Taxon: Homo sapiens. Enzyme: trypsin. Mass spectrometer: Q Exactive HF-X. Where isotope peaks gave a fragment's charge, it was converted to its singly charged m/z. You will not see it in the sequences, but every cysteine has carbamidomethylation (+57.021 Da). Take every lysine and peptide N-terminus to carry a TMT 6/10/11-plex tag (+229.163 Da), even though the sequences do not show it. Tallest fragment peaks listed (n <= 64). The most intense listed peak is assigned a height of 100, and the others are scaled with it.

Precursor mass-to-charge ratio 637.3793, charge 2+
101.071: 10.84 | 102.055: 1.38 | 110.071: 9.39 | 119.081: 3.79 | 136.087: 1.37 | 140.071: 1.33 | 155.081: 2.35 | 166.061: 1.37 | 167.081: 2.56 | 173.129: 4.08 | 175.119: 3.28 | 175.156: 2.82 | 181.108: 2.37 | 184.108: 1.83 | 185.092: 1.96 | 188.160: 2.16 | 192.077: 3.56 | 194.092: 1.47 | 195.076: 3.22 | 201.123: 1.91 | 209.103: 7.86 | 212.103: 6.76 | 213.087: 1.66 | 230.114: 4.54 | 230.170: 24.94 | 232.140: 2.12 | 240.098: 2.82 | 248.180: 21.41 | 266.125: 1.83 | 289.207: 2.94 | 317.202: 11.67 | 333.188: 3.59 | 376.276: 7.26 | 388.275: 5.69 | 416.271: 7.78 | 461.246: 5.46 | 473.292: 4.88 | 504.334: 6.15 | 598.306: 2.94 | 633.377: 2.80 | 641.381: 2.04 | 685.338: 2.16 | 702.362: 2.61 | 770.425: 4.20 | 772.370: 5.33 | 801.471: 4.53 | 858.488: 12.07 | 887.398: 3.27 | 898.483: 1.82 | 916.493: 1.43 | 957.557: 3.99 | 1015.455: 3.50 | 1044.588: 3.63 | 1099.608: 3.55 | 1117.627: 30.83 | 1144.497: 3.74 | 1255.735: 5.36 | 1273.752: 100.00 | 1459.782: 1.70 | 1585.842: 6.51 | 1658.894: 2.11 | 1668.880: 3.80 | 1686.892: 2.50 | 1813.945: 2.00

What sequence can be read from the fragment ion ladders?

With m/z 637.3793 and charge 2+, the precursor has a neutral mass of 1272.744 Da.

y ions: C-terminus first, starting mass water plus a proton (19.018):
y1 376.276: +357.258 = K(+229.16)
y2 504.334: +128.058 = Q
y3 633.377: +129.043 = E
y5 801.471: +168.094 = tentatively A + P, order unknown
y6 858.488: +57.017 = G
y7 957.557: +99.069 = V
Remainder from the last y ion to MH+: 316.19 = S with the terminal +229.16

Take a proton (1.007) as the start and read the b series from the N-terminus:
b1 317.202: +316.195 = S with the terminal +229.16
b2 416.271: +99.069 = V
b3 473.292: +57.021 = G
b5 641.381: +168.089 = tentatively A + P, order unknown
b6 770.425: +129.044 = E
b7 898.483: +128.058 = Q
MH+ minus water minus the last b ion: 357.26 = K(+229.16)

The steps fix SVG{168.089}EQK, where a mass stands for residues that they leave open.

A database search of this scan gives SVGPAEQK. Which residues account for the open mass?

168.089: PA, 168.090 by calculation
Total: 1272.744 Da calculated, 1272.744 Da from the precursor.

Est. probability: 99%
Fragment assignments:
101.07,imm Q
102.06,imm E
230.17,tag ion
289.21,a1
317.20,b1
376.28,y1
388.28,a2
416.27,b2
473.29,b3
504.33,y2
633.38,y3
641.38,b5
770.43,b6
801.47,y5
858.49,y6
898.48,b7
957.56,y7
1273.75,precursor